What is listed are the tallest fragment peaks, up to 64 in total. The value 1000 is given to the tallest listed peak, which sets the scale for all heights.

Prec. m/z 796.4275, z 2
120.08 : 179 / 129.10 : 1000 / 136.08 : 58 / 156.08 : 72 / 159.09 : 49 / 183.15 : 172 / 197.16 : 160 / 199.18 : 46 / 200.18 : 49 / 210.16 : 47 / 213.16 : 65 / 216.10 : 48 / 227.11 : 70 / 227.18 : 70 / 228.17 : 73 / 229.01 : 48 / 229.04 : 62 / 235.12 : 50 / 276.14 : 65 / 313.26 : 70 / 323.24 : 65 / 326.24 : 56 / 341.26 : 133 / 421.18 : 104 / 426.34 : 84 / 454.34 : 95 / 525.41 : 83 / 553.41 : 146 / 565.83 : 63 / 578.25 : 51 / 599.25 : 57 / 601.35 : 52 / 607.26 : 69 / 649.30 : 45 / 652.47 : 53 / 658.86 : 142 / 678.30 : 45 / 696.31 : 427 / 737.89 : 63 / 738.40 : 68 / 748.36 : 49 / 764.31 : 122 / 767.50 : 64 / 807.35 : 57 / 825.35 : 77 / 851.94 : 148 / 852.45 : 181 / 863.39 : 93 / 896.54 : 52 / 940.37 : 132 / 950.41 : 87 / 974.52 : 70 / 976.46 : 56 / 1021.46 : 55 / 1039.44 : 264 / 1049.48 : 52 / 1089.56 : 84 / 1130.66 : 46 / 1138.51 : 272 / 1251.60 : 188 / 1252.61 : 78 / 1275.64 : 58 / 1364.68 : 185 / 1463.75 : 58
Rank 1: KVLLVVDEPHADWA (prob. 99%)
Mods: none; Precursor error: -0.1 ppm; Bond coverage: 12 of 13; Order not shown by the fragments: W13-A14
Peaks accounted for: immonium W 159.09, int. LL-CO 199.18, a2 200.18, b2-H2O 210.16, int. VL 213.16, int. LL 227.18, b2 228.17, int. PH 235.12, y2 276.14, a3 313.26, b3-H2O 323.24, int. VLL 326.24, b3 341.26, int. PHAD 421.18, a4 426.34, b4 454.34, a5 525.41, b5 553.41, b10++ 565.83, y5 599.25, b11++ 601.35, int. PHADW 607.26, b6 652.47, b12++ 658.86, y6-H2O 678.30, y6 696.31, b7 767.50, y7-H2O 807.35, y7 825.35, b8 896.54, y8 940.37, y9 1039.44, b10 1130.66, y10 1138.51, y11 1251.60, y12 1364.68, y13 1463.75

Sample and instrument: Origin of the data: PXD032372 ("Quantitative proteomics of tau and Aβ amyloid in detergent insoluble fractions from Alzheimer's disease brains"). Biological source: Homo sapiens. Conditions of this sample: material: frontal cortex; clinical group: Alzheimer's disease. Peptides were produced with Lys-N as the protease. For these measurements the instrument was Orbitrap Eclipse and fragmentation was done by HCD.